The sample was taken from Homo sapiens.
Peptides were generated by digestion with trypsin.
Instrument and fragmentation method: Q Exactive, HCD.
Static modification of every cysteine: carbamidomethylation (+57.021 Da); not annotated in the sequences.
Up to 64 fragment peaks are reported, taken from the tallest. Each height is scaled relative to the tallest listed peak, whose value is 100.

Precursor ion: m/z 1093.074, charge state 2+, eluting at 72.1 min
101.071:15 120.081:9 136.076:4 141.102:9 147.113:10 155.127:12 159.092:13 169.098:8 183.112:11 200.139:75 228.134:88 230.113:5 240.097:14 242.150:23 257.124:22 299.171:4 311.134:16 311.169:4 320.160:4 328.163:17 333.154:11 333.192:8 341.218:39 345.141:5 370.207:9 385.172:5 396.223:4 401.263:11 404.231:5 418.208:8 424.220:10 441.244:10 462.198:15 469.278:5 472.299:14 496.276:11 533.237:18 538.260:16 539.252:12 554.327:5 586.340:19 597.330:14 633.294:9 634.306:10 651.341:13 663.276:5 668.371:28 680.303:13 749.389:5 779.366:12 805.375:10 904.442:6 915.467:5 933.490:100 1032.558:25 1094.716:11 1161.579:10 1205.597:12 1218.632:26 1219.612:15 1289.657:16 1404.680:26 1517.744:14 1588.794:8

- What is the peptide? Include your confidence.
  NIIQQAIDAGEVPSYNAFVK[Label:13C(6)15N(2)] (confidence 99%)

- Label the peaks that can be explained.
  101.071 → imm Q
120.081 → imm F
136.076 → imm Y
155.127 → y1
200.139 → a2
228.134 → b2
242.150 → int. IQ
257.124 → int. QQ
328.163 → int. QQA
333.154 → int. NAF
341.218 → b3
370.207 → int. IQQ
401.263 → y3
441.244 → int. IQQA
462.198 → int. PSYN
469.278 → b4
472.299 → y4
533.237 → int. PSYNA
586.340 → y5
597.330 → b5
651.341 → b6-NH3
668.371 → b6
680.303 → int. PSYNAF
915.467 → y8-H2O
933.490 → y8
1032.558 → y9
1218.632 → y11
1289.657 → y12
1404.680 → y13
1588.794 → y15